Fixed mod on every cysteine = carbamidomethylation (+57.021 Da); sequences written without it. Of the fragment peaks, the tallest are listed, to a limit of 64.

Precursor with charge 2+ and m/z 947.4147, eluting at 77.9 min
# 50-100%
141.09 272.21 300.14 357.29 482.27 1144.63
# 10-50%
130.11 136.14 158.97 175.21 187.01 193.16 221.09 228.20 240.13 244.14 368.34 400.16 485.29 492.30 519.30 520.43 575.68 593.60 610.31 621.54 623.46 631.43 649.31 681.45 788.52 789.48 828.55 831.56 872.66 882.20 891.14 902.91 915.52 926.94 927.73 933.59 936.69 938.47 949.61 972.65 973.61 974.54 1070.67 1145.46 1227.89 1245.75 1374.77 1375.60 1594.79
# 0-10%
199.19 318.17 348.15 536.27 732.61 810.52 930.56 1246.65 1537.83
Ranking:
#1 IWGYETGDGSFAQFCR (prob. 99%)
Chemical formula: C85H116N22O26S | Theoretical neutral mass: 1892.8152 Da | Explained intensity: 63% | Bond coverage: 13 of 15 | Protein match: Alcohol dehydrogenase (adhA, Q49134) | Location: 153-168 | Taxon: Methylorubrum extorquens
Peak identities:
175.21  y(1)+ +R
482.27  y(3)+ +FC
610.31  y(4)+ +Q
681.45  y(5)+ +A
828.55  y(6)+ +F
915.52  y(7)+ +S
972.65  y(8)+ +G
1144.63  y(10)+ +GD
1245.75  y(11)+ +T
623.46  y(11)++
1374.77  y(12)+ +E
1537.83  y(13)+ +Y
1594.79  y(14)+ +G
891.14  y(15)++ +W
300.14  b(2)+ +IW
357.29  b(3)+ +G
649.31  b(5)+ +YE
318.17  y(2)-NH3+
810.52  y(6)-H2O+
631.43  b(5)-H2O+
732.61  b(6)-H2O+
789.48  b(7)-H2O+
272.21  a(2)+
492.30  a(4)+
621.54  a(5)+
938.47  precursor-H2O++
136.14  Y immonium
973.61  y(8)+ M+1
1145.46  y(10)+ M+1
1246.65  y(11)+ M+1
1375.60  y(12)+ M+1

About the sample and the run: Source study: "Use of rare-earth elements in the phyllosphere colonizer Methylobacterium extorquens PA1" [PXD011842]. The sample was taken from Methylorubrum extorquens PA1. The sample: strain: PA1; material: bacterial cells. Cleavage enzyme: trypsin. The instrument was Orbitrap Fusion, and the fragmentation method was HCD. Fragments were measured at unit resolution, so match them within 0.5 m/z.